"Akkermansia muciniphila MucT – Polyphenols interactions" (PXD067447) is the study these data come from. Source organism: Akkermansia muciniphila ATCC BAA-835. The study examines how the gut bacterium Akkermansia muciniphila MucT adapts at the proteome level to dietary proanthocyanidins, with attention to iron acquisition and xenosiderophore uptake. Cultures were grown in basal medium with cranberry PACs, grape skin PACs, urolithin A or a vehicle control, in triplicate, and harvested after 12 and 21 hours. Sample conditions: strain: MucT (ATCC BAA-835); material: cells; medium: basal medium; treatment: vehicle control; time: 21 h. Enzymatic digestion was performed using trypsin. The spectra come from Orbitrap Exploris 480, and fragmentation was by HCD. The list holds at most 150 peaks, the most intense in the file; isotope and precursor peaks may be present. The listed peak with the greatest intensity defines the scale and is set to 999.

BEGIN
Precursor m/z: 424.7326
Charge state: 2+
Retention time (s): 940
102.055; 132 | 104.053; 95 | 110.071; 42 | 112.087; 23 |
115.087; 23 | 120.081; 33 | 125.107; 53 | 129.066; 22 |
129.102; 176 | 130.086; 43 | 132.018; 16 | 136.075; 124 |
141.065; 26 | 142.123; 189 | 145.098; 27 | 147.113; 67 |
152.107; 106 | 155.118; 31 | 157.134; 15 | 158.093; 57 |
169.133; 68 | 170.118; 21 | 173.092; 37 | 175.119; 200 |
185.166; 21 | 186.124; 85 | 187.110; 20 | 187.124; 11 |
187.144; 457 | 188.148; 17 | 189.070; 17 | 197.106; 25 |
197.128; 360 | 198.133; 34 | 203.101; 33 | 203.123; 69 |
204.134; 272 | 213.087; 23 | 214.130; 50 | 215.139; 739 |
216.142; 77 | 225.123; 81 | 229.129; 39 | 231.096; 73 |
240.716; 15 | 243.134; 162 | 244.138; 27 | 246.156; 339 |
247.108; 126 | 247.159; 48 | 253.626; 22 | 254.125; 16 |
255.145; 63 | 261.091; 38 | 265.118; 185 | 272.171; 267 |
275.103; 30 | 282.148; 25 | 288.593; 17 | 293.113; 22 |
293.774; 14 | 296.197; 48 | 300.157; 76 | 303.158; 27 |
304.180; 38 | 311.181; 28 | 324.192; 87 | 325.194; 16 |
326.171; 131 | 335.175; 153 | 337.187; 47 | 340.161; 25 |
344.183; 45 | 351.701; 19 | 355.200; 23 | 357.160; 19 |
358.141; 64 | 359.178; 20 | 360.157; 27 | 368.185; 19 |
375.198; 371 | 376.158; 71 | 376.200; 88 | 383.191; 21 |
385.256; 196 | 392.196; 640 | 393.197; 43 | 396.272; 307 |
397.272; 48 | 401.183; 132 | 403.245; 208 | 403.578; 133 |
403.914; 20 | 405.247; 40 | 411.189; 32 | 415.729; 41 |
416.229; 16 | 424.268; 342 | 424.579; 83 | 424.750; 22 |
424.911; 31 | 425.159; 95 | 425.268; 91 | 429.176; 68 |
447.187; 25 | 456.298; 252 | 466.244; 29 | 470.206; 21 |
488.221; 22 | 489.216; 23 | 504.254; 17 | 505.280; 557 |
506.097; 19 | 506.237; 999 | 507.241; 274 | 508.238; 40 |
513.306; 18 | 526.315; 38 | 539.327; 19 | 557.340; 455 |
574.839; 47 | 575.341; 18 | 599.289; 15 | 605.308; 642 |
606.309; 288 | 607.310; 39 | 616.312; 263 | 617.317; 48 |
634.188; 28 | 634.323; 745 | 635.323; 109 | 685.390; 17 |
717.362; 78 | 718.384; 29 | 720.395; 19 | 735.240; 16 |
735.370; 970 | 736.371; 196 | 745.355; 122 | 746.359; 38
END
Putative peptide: LTEIGMGK
Confidence: 99%
Chemical formula: C36H65N9O12S; Calculated mass: 847.4473 Da; Backbone bonds with an ion: 7 of 7; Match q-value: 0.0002; Protein match: AsmA-like C-terminal domain-containing protein (Amuc_1323, B2UKM4); Protein positions: 443-450; Taxon: Akkermansia muciniphila; Precursor neutral mass: 847.451 Da; Residues the ladder does not order: none
Labelled peaks:
735.370 → y7+
634.323 → y6+
215.139 → b2+
392.196 → y4+
505.280 → y5+
187.144 → a2+
197.128 → b2-H2O+
204.134 → y2+
616.312 → y6-H2O+
736.371 → y7+ isotope
129.102 → y1-H2O+
243.134 → int(EI)
335.175 → y3+
102.055 → Imm-E
326.171 → b3-H2O+
635.323 → y6+ isotope
104.053 → Imm-M
186.124 → y2-H2O+
225.123 → int(EI-H2O)
717.362 → y7-H2O+
216.142 → b2+ isotope
300.157 → int(EIG)
231.096 → int(TE)
147.113 → y1+
617.317 → y6-H2O+ isotope
344.183 → b3+
130.086 → y1-NH3+
393.197 → y4+ isotope
415.729 → prec-H2O++
198.133 → b2-H2O+ isotope
203.101 → int(TE-CO)
244.138 → int(EI) isotope
213.087 → int(TE-H2O)
187.110 → y2-NH3+
368.185 → y7++
189.070 → int(GM)
188.148 → a2+ isotope
416.229 → prec-H2O++ isotope